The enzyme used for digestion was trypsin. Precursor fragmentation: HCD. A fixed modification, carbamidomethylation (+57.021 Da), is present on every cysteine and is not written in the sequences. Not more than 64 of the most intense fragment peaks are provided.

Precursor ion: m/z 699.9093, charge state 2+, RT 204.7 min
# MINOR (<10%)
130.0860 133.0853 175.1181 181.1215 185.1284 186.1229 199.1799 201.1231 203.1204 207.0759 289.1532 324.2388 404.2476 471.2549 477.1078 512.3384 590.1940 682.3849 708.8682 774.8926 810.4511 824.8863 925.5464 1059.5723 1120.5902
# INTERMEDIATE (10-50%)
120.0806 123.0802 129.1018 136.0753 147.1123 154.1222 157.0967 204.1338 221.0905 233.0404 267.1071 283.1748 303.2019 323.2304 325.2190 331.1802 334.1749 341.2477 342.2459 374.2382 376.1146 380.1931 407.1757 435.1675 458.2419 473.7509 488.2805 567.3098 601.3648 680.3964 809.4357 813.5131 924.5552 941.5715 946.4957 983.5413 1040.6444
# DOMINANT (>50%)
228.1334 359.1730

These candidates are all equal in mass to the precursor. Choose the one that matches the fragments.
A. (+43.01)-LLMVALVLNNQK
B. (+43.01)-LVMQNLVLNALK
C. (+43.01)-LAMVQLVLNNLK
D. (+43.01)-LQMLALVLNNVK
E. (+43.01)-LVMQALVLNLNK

(+43.01)-LAMVQLVLNNLK, option C.

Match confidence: 99%
Identified fragments: a1 = 129.1018; y1-NH3 = 130.0860; y1 = 147.1123; b1 = 157.0967; b2 = 228.1334; a3 = 331.1802; b3 = 359.1730; y3 = 374.2382; b4 = 458.2419; y4-NH3 = 471.2549; y4 = 488.2805; y5 = 601.3648; y7 = 813.5131; y8-NH3 = 924.5552; y8 = 941.5715; y9 = 1040.6444